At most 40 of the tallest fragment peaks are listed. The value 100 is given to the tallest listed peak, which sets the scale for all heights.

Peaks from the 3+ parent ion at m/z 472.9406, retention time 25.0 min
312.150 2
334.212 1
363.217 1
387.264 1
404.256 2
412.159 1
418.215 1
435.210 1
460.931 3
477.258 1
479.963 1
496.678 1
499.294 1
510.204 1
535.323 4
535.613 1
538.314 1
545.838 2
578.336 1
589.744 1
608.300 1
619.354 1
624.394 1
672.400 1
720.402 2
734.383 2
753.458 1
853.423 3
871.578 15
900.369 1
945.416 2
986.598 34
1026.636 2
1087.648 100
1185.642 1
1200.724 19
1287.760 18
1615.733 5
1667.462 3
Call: ESITDVLVRTKR
P(correct): 0.99
Next best: nothing close
Modifications: none
Formula: C60H109N19O20
Theoretical neutral mass: 1415.8096 Da
Error: -6.8 ppm
Explained intensity: 80%
Backbone bonds with an ion: 6 of 11
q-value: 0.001
Protein's organism: Homo sapiens
Observed mass: 1415.800 Da
Assignments:
* 404.256 = y3
* 871.578 = y7
* 986.598 = y8
* 1087.648 = y9
* 363.217 = y9+++
* 1200.724 = y10
* 1287.760 = y11
* 535.323 = y9-H2O++
* 312.150 = b3-H2O

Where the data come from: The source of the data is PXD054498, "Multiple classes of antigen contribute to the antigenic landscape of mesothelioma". The sample is from Homo sapiens. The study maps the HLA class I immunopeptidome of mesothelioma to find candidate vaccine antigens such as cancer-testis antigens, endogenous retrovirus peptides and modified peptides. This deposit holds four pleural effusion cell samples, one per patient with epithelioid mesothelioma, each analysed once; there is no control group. Conditions of this sample: material: pleural effusion cells; clinical group: epithelioid malignant pleural mesothelioma; extract: HLA class I peptides (W6/32 immunoprecipitation). Digestion protocol: none (no protease). Data were collected on Bruker Daltonics timsTOF series.